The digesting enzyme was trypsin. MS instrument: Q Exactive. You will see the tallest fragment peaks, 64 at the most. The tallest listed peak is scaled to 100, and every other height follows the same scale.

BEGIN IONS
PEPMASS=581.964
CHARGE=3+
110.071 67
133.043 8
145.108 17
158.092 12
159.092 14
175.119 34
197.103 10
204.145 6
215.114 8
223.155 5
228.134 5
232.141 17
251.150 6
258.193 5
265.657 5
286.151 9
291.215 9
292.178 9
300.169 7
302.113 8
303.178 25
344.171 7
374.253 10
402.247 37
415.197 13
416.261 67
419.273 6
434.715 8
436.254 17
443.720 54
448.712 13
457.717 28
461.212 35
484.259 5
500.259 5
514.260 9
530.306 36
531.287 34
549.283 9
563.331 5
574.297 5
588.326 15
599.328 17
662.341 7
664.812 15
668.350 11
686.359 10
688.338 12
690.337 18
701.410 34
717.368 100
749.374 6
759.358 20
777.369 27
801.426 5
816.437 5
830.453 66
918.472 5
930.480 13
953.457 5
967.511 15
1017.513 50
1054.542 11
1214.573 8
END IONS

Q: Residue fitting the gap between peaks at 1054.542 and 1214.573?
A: Gap of 160.031 observed, consistent with residue mass 160.031 for cysteine (C) with carbamidomethylation.

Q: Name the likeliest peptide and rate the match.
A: (itraq4)-SAVQC(cam)SHLWDIAGR (prob. 99%)

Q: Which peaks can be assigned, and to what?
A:
H immonium: 110.071
C(cam) immonium: 133.043
cleaved tag: 145.108
y1-NH3: 158.092
W immonium: 159.092
y1: 175.119
a1: 204.145
y2-NH3: 215.114
internal HL-CO: 223.155
internal VQ: 228.134
b1: 232.141
internal HL: 251.150
y3-NH3: 286.151
internal LW: 300.169
internal WD: 302.113
b2: 303.178
a3: 374.253
b3: 402.247
internal LWD: 415.197
y4: 416.261
b7-H2O^2+: 448.712
b7^2+: 457.717
y8^2+: 484.259
b8^2+: 514.260
b4: 530.306
y5: 531.287
a5: 662.341
b10^2+: 664.812
b5: 690.337
y6: 717.368
a6: 749.374
b6-H2O: 759.358
b6: 777.369
y7: 830.453
y8: 967.511
y9: 1054.542
y10: 1214.573

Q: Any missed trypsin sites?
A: None present.

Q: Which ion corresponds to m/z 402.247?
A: Peak at m/z 402.247, assigned b3: the first 3 residues (SAV), charge 1+.

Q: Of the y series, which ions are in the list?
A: y1, y4, y5, y6, y7, y8, y9 and y10.